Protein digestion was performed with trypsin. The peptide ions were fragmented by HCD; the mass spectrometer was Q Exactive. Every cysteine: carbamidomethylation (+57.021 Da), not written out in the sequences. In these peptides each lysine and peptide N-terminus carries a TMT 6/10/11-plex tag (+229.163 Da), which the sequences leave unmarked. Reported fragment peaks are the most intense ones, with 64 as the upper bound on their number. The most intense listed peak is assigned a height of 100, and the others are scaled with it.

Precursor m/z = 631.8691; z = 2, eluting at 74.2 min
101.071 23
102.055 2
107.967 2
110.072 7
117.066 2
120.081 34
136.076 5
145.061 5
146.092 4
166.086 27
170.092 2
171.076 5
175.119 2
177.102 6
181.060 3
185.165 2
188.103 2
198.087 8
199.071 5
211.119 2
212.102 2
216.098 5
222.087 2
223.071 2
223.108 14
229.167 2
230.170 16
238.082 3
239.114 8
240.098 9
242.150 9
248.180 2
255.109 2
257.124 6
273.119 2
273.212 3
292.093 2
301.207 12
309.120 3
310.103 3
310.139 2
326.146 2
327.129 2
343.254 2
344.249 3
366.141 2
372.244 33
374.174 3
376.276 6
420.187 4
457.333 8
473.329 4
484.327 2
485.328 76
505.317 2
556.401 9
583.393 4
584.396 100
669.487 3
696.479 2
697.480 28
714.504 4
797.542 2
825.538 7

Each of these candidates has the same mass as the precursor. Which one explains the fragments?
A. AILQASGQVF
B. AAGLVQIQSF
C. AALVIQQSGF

C.

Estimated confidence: firm
Peak labels:
b4: 584.396
b3: 485.328
F immonium: 120.081
b2: 372.244
b5: 697.480
y1: 166.086
Q immonium: 101.071
cleaved tag: 230.170
y2: 223.108
b1: 301.207
int IQ: 242.150
a4: 556.401
a3: 457.333
int QS-H2O: 198.087
b6: 825.538
int QQ: 257.124
int QS: 216.098
int SG: 145.061
y4-H2O: 420.187
a2: 344.249
a1: 273.212
a5: 669.487
y3: 310.139
int SG-CO: 117.066
int QSG-H2O: 255.109
int QS-CO: 188.103
a6: 797.542
int QSG: 273.119